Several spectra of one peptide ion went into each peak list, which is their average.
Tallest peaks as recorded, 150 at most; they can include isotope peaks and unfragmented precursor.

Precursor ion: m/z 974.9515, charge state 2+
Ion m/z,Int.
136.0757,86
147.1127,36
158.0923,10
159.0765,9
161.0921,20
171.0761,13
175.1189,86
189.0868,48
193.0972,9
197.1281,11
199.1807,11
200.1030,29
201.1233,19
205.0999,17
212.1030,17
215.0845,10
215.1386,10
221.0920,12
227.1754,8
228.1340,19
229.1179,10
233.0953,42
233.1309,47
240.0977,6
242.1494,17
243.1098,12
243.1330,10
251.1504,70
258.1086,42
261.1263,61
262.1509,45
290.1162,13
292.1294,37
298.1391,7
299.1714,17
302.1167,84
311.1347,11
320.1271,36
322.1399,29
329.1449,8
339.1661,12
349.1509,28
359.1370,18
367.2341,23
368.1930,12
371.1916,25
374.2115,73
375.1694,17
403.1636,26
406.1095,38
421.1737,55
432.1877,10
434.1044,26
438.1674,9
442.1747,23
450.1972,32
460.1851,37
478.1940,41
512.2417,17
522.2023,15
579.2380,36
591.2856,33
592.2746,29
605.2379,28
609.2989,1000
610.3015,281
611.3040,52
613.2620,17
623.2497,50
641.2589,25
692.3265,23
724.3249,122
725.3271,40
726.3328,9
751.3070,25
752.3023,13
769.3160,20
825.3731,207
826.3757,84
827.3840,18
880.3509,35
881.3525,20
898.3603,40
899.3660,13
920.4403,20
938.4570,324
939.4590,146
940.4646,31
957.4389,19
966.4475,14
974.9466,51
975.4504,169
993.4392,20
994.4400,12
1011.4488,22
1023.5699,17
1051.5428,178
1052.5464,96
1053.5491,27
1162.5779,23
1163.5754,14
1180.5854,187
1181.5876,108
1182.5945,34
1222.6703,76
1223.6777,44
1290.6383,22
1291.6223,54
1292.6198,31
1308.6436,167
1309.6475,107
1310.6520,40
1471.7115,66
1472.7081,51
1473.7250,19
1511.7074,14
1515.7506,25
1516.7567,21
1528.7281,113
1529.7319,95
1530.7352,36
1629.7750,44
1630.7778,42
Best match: TSMTGYQEILTDPSYSR (prob. 99%)
Modified residues: none | Molecular formula: C83H129N21O31S | Calculated monoisotopic mass: 1947.8884 Da | Order taken from the database: T1-S2, S14-Y15
Marked peaks: y5 609.2989, y8 938.4570, y5 iso1 610.3015, y7 825.3731, y10 1180.5854, y9 1051.5428, y11 1308.6436, y8 iso1 939.4590, y6 724.3249, y13 1528.7281, y10 iso1 1181.5876, y11 iso1 1309.6475, y9 iso1 1052.5464, y13 iso1 1529.7319, y1 175.1189, immonium Y 136.0757, b3-H2O 302.1167, y7 iso1 826.3757, y12 1471.7115, b4 421.1737, y11-NH3 1291.6223, y5 iso2 611.3040, p^2 974.9466, y12 iso1 1472.7081, b6-H2O 623.2497, b2 189.0868, y2 262.1509, y14 1629.7750, int(QE) 258.1086, y14 iso1 1630.7778, int(MT) 233.0953, b5 478.1940, y6 iso1 725.3271, b8 898.3603, y11 iso2 1310.6520, a3 292.1294, b5-H2O 460.1851, b3 320.1271, y13 iso2 1530.7352, b8-H2O 880.3509, y10 iso2 1182.5945, y5-H2O 591.2856, a5 450.1972, y8 iso2 940.4646, y11-NH3 iso1 1292.6198, int(TGY) 322.1399, y5-NH3 592.2746, int(GYQ) 349.1509, y9 iso2 1053.5491, b4-H2O 403.1636, b7-H2O 751.3070, b6 641.2589, int(QEI) 371.1916, y10-H2O 1162.5779, b9 1011.4488, y11-H2O 1290.6383, b8-H2O iso1 881.3525, b9-H2O 993.4392, a2 161.0921, b7 769.3160, y8-H2O 920.4403, y12 iso2 1473.7250, y7 iso2 827.3840, a6 613.2620, int(MT-CO) 205.0999, y4 512.2417, y13-NH3 1511.7074, y10-H2O iso1 1163.5754, b7-H2O iso1 752.3023, int(MTG) 290.1162, b8 iso1 899.3660, b2-H2O 171.0761, int(GY) 221.0920, b9-H2O iso1 994.4400, int(LT-H2O) 197.1281, int(IL-CO) 199.1807, int(LT) 215.1386, y1-NH3 158.0923, int(MT-H2O) 215.0845, int(EI) 243.1330, y6 iso2 726.3328, int(GY-CO) 193.0972, int(TG) 159.0765, int(IL) 227.1754, int(QE-H2O) 240.0977

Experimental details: The biological source of the sample is Escherichia coli. MS/MS fragmentation: HCD.